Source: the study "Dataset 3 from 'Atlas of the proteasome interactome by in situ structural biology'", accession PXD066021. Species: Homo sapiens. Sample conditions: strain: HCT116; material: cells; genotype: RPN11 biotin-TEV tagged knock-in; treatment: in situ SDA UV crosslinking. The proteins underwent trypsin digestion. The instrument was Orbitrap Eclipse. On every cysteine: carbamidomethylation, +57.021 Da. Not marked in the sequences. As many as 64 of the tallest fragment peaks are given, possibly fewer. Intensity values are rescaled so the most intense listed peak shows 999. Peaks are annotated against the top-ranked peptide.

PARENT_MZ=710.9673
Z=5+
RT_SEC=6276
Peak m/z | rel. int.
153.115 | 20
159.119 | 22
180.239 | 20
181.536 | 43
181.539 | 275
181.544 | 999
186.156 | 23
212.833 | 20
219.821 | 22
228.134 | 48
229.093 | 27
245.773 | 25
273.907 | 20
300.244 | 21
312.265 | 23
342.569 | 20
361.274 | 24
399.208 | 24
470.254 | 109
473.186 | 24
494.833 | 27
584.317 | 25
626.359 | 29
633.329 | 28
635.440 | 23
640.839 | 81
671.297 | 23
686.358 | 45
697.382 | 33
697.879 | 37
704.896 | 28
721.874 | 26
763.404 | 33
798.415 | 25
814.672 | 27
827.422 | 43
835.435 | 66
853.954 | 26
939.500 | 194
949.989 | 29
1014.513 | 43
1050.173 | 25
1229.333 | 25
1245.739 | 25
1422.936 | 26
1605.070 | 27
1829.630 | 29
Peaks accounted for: 399.208 [y3 +HSR] | 686.358 [y6 +TSV] | 939.500 [y9 +PGV] | 470.254 [y9 2+] | 640.839 [y12 2+ +NNL] | 697.382 [y13 2+ +L] | 827.422 [y15 2+ +EM] | 228.134 [b2 +LN] | 835.435 [b15 2+] | 473.186 [int(EDVE)] | 697.879 [y13 2+ isotope]
Suggested sequence: LNIGDLQVTKETIEDVEEMLNNLPGVTSVHSR, probability 90%
PTMs: none
Molecular formula: C151H252N42O54S
Matched intensity: 25%
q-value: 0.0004
From protein: 26S proteasome non-ATPase regulatory subunit 13 (PSMD13, Q9UNM6)
Location: 123-154
Observed mass: 3549.800 Da
Residues whose order the peaks leave open: L1-N2, I3-D15, V16-E17, E18-M19, N21-L23, P24-V26, T27-V29, H30-R32